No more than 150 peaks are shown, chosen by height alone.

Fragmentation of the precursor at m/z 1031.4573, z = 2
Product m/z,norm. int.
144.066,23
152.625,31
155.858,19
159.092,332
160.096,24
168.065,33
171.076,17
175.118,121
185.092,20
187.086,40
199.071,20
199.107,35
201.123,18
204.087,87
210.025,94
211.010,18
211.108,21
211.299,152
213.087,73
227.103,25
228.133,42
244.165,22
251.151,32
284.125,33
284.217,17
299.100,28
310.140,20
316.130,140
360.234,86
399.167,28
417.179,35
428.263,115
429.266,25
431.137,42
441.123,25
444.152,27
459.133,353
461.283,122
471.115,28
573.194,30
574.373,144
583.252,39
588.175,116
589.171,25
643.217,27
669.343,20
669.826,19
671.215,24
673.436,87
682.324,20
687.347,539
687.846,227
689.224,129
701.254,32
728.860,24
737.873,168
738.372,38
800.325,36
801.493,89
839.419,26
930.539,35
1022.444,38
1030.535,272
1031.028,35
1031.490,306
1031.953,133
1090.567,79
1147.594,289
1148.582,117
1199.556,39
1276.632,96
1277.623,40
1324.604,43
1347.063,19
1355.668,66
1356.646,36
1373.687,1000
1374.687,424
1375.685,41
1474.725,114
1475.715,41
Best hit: C(+39.99)EWETPEGC(+57.02)EQVLTGKR
Assignment confidence: moderate
What each peak is: 175.118 y1 | 360.234 y3 | 461.283 y4 | 574.373 y5 | 673.436 y6 | 801.493 y7 | 930.539 y8 | 1090.567 y9 | 1147.594 y10 | 1276.632 y11 | 1373.687 y12 | 687.347 y12^2 | 1474.725 y13 | 737.873 y13^2 | 459.133 b3 | 588.175 b4 | 689.224 b5 | 1355.668 y12-H2O | 1356.646 y12-NH3 | 728.860 y13-H2O^2 | 441.123 b3-H2O | 671.215 b5-H2O | 431.137 a3 | 1022.444 prec-H2O^2 | 199.107 internal TP | 227.103 internal PE | 228.133 internal QV | 284.125 internal PEG | 316.130 internal EW | 399.167 internal WET-H2O | 417.179 internal WET | 444.152 internal PEGC(+57.02) | 573.194 internal PEGC(+57.02)E | 701.254 internal PEGC(+57.02)EQ | 159.092 Imm-W | 160.096 Imm-W M+1 | 687.846 y12^2 M+1 | 738.372 y13^2 M+1 | 1374.687 y12 M+1 | 1375.685 y12 M+2

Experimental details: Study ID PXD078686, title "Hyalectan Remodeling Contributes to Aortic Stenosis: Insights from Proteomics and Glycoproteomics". organism=Homo sapiens. Human aortic valve leaflets from heart transplant donors (controls) and from patients with calcific aortic valve disease, the latter split into noncalcified and calcified regions, were profiled by extracellular matrix proteomics to study hyalectan remodelling. This dataset holds the guanidine hydrochloride (core matrisome) extracts. The sample: material: aortic valve leaflet; extract: 4 M guanidine hydrochloride extract (core matrisome), deglycosylated. Proteolysis: trypsin. Setup: Q Exactive HF, HCD.